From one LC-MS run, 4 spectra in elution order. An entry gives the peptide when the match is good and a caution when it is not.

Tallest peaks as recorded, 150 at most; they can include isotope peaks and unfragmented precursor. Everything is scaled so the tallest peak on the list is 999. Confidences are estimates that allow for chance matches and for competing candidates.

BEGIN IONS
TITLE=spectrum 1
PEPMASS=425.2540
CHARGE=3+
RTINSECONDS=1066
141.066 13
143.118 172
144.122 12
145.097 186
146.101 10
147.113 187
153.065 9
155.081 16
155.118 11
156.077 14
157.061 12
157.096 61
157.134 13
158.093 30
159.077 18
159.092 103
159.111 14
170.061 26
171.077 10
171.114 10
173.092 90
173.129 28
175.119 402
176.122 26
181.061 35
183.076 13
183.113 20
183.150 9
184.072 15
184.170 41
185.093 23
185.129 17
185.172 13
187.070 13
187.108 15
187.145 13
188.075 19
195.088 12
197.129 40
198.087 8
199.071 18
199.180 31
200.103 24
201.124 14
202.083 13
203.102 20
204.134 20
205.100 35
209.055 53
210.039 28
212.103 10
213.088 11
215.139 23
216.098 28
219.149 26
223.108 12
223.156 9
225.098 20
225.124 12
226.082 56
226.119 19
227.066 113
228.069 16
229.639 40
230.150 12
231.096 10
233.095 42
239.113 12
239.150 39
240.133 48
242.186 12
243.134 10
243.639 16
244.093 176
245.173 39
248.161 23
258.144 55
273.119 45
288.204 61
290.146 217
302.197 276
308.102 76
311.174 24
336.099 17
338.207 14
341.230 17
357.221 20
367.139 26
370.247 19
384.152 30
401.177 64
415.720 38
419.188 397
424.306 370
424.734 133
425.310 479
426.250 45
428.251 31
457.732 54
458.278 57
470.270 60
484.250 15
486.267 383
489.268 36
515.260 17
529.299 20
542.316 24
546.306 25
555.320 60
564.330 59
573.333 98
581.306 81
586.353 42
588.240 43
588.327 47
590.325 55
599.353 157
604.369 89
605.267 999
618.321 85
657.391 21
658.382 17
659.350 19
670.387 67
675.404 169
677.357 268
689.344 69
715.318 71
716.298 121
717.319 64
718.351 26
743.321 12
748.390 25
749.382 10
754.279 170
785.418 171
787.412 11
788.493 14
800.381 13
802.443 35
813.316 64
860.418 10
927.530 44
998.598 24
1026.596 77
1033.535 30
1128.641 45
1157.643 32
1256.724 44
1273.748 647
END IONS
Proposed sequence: VRTELADK(+14.02)VTK
Match probability: 90%
Bonds covered: 8 of 10
Measured neutral mass: 1272.740 Da
Order not fixed by the main ion series: V1-T3
Ion assignments: 147.113 -> y(1); 230.150 -> y(2)-H2O; 239.150 -> b(2)-NH3; 243.639 -> b(4)^2+; 245.173 -> y(4)^2+; 248.161 -> y(2); 338.207 -> y(6)^2+; 357.221 -> b(3); 486.267 -> b(4); 555.320 -> b(10)-H2O^2+; 564.330 -> b(10)^2+; 586.353 -> y(5)-H2O; 599.353 -> b(5); 604.369 -> y(5); 657.391 -> y(6)-H2O; 658.382 -> y(6)-NH3; 670.387 -> b(6); 675.404 -> y(6); 785.418 -> b(7); 788.493 -> y(7); 927.530 -> b(8); 998.598 -> a(9); 1026.596 -> b(9); 1157.643 -> y(10)-NH3; 1273.748 -> prec

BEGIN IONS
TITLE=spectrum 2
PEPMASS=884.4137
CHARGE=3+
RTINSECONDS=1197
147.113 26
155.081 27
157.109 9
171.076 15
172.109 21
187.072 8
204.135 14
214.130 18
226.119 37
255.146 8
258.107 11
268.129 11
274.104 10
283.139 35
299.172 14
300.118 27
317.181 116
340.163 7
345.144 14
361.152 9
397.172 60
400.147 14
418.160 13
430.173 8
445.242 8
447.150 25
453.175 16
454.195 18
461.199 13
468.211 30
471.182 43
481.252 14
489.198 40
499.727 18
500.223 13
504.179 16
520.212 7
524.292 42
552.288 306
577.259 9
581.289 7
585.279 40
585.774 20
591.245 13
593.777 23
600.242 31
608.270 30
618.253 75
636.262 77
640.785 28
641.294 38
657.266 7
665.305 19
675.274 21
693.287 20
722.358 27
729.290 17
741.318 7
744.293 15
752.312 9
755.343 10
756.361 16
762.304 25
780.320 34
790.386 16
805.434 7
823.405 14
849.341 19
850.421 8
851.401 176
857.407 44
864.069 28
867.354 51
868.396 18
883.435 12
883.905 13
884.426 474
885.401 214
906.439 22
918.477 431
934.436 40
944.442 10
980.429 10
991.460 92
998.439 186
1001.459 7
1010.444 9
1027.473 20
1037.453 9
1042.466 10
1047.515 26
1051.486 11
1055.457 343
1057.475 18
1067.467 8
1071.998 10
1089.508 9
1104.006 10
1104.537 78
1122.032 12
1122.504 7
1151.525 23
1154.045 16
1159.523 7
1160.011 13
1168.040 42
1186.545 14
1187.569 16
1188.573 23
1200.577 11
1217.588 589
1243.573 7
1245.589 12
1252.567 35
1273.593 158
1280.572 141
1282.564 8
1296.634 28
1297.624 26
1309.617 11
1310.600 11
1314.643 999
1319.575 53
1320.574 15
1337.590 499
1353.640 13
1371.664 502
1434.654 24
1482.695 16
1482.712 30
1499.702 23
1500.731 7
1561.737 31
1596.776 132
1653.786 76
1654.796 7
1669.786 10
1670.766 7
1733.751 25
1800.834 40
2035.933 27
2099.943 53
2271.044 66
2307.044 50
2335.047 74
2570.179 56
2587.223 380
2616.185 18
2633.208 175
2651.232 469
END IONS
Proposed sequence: RGPP(+15.99)GAP(+15.99)GEM(+15.99)GPQGPP(+15.99)GEP(+15.99)GFRGAP(+15.99)GK
Match probability: 70%
Not ruled out: RGP(+15.99)PGAP(+15.99)GEM(+15.99)GPQGPP(+15.99)GEP(+15.99)GFRGAP(+15.99)GK (5%); something unlisted (25%)
Too few site-determining ions to place the modification firmly.
Measured neutral mass: 2650.219 Da
Ion assignments (first sequence): 147.113 -> y(1); 155.081 -> internal GP; 171.076 -> internal P(+15.99)G; 187.072 -> internal GE; 204.135 -> y(2); 214.130 -> b(2); 226.119 -> internal PQ; 268.129 -> internal GPP(+15.99); 283.139 -> internal GPQ; 299.172 -> y(3)-H2O; 300.118 -> internal P(+15.99)GE; 317.181 -> y(3); 340.163 -> internal GPQG; 397.172 -> internal PP(+15.99)GE; 430.173 -> internal M(+15.99)GPQ; 445.242 -> y(5); 447.150 -> internal P(+15.99)GEM(+15.99); 481.252 -> b(5); 499.727 -> b(10)^2+; 504.179 -> internal P(+15.99)GEM(+15.99)G; 524.292 -> a(6); 552.288 -> b(6); 640.785 -> b(13)^2+; 722.358 -> b(8); 790.386 -> y(16)-NH3^2+; 805.434 -> y(8); 823.405 -> a(9); 851.401 -> b(9); 918.477 -> y(9); 934.436 -> b(10)-CH4SO; 980.429 -> b(10)-H2O; 991.460 -> b(11)-CH4SO; 998.439 -> b(10); 1037.453 -> b(11)-H2O; 1047.515 -> y(10); 1055.457 -> b(11); 1104.006 -> b(22)^2+; 1104.537 -> y(11); 1159.523 -> b(24)-NH3^2+; 1168.040 -> b(24)^2+; 1217.588 -> y(12); 1252.567 -> a(13); 1273.593 -> b(14)-CH4SO; 1280.572 -> b(13); 1296.634 -> y(13)-H2O; 1314.643 -> y(13); 1319.575 -> b(14)-H2O; 1320.574 -> b(14)-H2O M+1; 1337.590 -> b(14); 1353.640 -> y(14)-H2O; 1371.664 -> y(14); 1434.654 -> b(15); 1482.695 -> y(15)-NH3; 1596.776 -> y(16); 1653.786 -> y(17); 1654.796 -> y(17) M+1; 1733.751 -> b(18); 1800.834 -> y(18); 2035.933 -> y(21)-CH4SO; 2099.943 -> y(21); 2271.044 -> b(24)-CH4SO; 2307.044 -> a(24); 2335.047 -> b(24); 2651.232 -> prec

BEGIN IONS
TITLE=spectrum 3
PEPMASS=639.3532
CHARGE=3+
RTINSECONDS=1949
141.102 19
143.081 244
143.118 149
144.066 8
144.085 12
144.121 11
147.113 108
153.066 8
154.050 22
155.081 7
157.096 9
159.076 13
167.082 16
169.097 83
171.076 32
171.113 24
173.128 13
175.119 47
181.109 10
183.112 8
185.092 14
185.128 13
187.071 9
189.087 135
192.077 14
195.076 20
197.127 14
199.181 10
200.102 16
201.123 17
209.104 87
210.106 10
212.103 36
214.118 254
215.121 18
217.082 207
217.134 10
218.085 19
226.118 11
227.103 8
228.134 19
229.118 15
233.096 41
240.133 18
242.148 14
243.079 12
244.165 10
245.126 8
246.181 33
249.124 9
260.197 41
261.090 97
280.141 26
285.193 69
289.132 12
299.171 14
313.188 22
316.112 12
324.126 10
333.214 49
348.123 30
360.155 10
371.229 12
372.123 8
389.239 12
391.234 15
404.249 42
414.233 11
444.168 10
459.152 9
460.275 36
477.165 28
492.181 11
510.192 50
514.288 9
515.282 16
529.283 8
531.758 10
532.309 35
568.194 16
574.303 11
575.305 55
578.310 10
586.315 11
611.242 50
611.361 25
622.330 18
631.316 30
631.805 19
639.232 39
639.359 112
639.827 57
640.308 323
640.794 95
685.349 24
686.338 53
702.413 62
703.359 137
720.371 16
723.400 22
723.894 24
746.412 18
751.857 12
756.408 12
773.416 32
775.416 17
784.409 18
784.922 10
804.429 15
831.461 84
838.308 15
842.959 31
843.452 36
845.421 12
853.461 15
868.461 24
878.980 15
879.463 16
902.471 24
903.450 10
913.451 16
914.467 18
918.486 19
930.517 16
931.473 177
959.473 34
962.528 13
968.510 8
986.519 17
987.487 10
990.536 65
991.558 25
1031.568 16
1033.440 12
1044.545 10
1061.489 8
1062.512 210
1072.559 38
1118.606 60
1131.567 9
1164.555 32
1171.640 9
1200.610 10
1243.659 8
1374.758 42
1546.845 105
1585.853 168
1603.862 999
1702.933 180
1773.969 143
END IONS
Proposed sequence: AAAVGTANK(+14.02)STVEGIQASVK
Match probability: 85%
Not ruled out: something unlisted (15%)
Bonds covered: 16 of 19
Measured neutral mass: 1915.038 Da
Order not fixed by the main ion series: N8-K9, G14-I15
Ion assignments: 143.081 -> b(2); 143.118 -> internal AV-CO; 144.085 -> b(2) M+1; 144.121 -> internal AV-CO M+1; 147.113 -> y(1); 157.096 -> internal VG; 159.076 -> internal GT; 171.076 -> internal ST-H2O; 171.113 -> internal AV; 173.128 -> internal TV-CO; 183.112 -> internal TV-H2O; 187.071 -> internal EG; 189.087 -> internal ST; 200.102 -> internal QA; 201.123 -> internal TV; 214.118 -> b(3); 215.121 -> b(3) M+1; 228.134 -> internal AVG; 229.118 -> internal VE; 242.148 -> internal IQ; 246.181 -> y(2); 285.193 -> a(4); 299.171 -> internal GIQ; 313.188 -> b(4); 333.214 -> y(3); 404.249 -> y(4); 515.282 -> y(5)-NH3; 532.309 -> y(5); 702.413 -> y(7); 723.400 -> y(14)^2+; 831.461 -> y(8); 842.959 -> y(17)-H2O^2+; 843.452 -> y(17)-NH3^2+; 878.980 -> y(18)-NH3^2+; 930.517 -> y(9); 968.510 -> b(11)-H2O; 986.519 -> b(11); 1031.568 -> y(10); 1118.606 -> y(11); 1374.758 -> y(13); 1546.845 -> y(15); 1585.853 -> y(16)-H2O; 1603.862 -> y(16); 1702.933 -> y(17); 1773.969 -> y(18)

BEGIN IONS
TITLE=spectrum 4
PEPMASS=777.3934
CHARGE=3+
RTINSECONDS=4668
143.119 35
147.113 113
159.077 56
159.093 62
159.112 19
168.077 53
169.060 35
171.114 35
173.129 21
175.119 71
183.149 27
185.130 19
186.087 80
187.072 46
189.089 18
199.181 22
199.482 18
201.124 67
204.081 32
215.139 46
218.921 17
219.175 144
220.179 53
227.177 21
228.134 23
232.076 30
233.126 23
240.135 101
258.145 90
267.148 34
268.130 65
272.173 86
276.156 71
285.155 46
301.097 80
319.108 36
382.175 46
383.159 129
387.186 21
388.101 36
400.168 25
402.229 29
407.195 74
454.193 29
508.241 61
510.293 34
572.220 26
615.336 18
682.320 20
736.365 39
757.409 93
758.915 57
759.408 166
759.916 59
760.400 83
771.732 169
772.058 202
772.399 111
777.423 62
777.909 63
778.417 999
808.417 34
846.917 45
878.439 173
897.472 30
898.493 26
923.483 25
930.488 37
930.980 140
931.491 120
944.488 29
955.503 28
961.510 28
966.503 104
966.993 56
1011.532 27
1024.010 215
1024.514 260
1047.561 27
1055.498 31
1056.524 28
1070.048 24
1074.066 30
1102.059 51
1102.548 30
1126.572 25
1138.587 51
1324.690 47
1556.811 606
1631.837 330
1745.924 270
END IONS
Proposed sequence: QGVDADINGLRQVLDN(+0.98)LTMEK
Match probability: 60%
Not ruled out: QGVDADIN(+0.98)GLRQVLDNLTMEK (35%)
Too few site-determining ions to place the modification firmly.
Measured neutral mass: 2329.158 Da
Ion assignments (first sequence): 147.113 -> y(1); 168.077 -> b(2)-H2O; 169.060 -> b(2)-NH3; 186.087 -> b(2); 258.145 -> y(2)-H2O; 267.148 -> b(3)-H2O; 268.130 -> b(3)-NH3; 276.156 -> y(2); 285.155 -> b(3); 382.175 -> b(4)-H2O; 383.159 -> b(4)-NH3; 407.195 -> y(3); 454.193 -> b(5)-NH3; 508.241 -> y(4); 736.365 -> y(6); 759.408 -> y(13)^2+; 759.916 -> y(13)^2+ M+1; 771.732 -> prec-NH3^3+; 846.917 -> b(16)-NH3^2+; 930.488 -> y(16)^2+; 1631.837 -> y(14)

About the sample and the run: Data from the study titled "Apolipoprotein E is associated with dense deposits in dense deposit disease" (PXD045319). The biological source of the sample is Homo sapiens. FFPE kidney sections; glomeruli laser-microdissected, heat-extracted in Tris/zwittergent, reduced (TCEP), alkylated, trypsin/LysC digested; nanoLC C18 80-min gradient, DDA on Orbitrap Exploris 480 or Q Exactive HF. Sample details: material: laser-microdissected glomeruli (FFPE kidney biopsy); clinical group: C3 glomerulonephritis. Enzyme used for proteolysis: trypsin.